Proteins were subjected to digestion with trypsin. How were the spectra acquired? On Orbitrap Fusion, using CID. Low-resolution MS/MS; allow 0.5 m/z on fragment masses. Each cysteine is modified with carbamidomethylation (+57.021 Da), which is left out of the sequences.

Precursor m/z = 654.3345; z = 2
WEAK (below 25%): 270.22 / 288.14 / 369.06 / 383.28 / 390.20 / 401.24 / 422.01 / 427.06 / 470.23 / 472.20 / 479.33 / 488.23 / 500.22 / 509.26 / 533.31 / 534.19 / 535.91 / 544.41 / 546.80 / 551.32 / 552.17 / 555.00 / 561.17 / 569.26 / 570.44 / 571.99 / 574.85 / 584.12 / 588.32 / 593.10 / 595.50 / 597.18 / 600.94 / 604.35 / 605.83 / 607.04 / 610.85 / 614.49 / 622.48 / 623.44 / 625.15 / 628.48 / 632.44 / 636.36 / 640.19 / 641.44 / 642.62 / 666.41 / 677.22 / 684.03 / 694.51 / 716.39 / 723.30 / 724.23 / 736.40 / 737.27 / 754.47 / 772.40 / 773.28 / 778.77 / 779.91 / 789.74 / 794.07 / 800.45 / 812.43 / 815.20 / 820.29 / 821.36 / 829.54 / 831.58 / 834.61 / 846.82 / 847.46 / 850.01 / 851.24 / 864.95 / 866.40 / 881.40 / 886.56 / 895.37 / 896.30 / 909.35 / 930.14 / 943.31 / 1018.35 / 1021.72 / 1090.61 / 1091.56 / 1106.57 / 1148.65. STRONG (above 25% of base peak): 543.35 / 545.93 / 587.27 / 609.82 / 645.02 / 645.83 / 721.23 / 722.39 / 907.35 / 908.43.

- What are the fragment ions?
  y8 (593.10); y10 (721.23); y11 (820.29); y12 (907.35); b3 (288.14); b4 (401.24); b5 (488.23); b6 (587.27); b9 (772.40); b13 (1090.61); b5-H2O (470.23); b6-H2O (569.26); p-H2O++ (645.02); b6-H2O M+1 (570.44); b6 M+1 (588.32); b9 M+1 (773.28); y11 M+1 (821.36); y12 M+1 (908.43); b13 M+1 (1091.56)

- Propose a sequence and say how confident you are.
  SISISVAGGGGGFGAA (confidence 0.99)

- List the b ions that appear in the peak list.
  b3, b4, b5, b6, b9 and b13.

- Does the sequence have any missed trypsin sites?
  There are none.

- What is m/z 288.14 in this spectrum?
  The peak at m/z 288.14 is b3: the first 3 residues (SIS), charge 1+.

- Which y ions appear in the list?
  y8, y10, y11 and y12.